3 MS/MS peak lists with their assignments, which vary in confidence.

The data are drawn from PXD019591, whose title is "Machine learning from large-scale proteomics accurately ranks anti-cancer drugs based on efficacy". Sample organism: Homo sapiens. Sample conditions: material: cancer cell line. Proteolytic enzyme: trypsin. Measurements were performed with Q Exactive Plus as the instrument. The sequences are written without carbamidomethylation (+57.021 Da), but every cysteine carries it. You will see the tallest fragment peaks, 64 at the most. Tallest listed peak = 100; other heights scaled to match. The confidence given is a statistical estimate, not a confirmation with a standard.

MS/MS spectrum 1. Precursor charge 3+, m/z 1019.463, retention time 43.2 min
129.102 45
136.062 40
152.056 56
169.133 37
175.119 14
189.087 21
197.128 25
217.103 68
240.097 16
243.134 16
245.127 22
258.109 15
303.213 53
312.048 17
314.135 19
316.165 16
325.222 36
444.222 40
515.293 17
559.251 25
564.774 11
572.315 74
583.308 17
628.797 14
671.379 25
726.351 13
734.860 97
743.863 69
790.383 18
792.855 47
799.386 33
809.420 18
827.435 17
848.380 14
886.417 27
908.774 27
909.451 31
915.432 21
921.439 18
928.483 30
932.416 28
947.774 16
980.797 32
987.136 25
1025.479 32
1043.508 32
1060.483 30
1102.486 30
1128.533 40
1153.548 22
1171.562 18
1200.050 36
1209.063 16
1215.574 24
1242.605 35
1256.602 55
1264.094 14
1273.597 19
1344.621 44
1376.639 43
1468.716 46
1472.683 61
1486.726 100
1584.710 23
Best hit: SEPVKEESSELEQPFAQDTSS(ph)VGPDRK (0.50); SEPVKEESSELEQPFAQDTS(ph)SVGPDRK (0.40)
The doubt is over which residue is modified.
Fragment matches, assuming the first:
y2 303.21
y4 515.29
y5 572.32
y6 671.38
y14 1584.71
y14 2+ 792.86
b3 314.14
b7 799.39
b8 886.42
b10 1102.49
b11 1215.57
b12 1344.62
b13 1472.68
y1-H2O 129.10
y8-H3PO4 827.44
y9-H3PO4 928.48
y10-H3PO4 1043.51
y11-H3PO4 1171.56
y12-H3PO4 1242.61
y14-H3PO4 1486.73
y14-H3PO4 2+ 743.86
y15-NH3 2+ 848.38
y23-H3PO4 2+ 1273.60
a2 189.09
int PV-CO 169.13
int PV 197.13
int EQ-H2O 240.10
int EL 243.13
int PF 245.13
int EQ 258.11
int PFA 316.17
int PVK 325.22
int QPFA 444.22
int PFAQD 559.25
int PVKEE 583.31

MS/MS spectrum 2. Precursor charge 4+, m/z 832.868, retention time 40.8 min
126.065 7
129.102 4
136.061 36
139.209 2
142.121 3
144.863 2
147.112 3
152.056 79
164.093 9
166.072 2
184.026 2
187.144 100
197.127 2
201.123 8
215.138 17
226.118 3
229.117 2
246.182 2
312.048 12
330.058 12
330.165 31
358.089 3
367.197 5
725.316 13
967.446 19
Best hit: not identified

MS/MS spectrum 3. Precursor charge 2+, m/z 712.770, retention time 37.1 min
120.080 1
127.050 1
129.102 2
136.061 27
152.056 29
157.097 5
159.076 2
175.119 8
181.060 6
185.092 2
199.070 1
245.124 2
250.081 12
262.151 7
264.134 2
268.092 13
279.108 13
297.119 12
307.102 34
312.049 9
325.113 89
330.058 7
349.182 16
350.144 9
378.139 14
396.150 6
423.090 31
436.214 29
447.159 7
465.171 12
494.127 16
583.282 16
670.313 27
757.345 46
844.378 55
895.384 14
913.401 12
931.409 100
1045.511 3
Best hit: (pyro)-QSS(ph)GASSSSFSSSR (0.80); (pyro)-QS(ph)SGASSSSFSSSR (0.15)
The doubt is over which residue is modified.
Fragment matches, assuming the first:
y1 175.12
y2 262.15
y3 349.18
y4 436.21
y5 583.28
y6 670.31
y7 757.35
y8 844.38
y9 931.41
b2 199.07
b4 423.09
b5 494.13
y2-NH3 245.12
y9-H2O 913.40
b2-H2O 181.06
b3-H3PO4 268.09
b4-H3PO4 325.11
b5-H3PO4 396.15
int AS 159.08
imm. F 120.08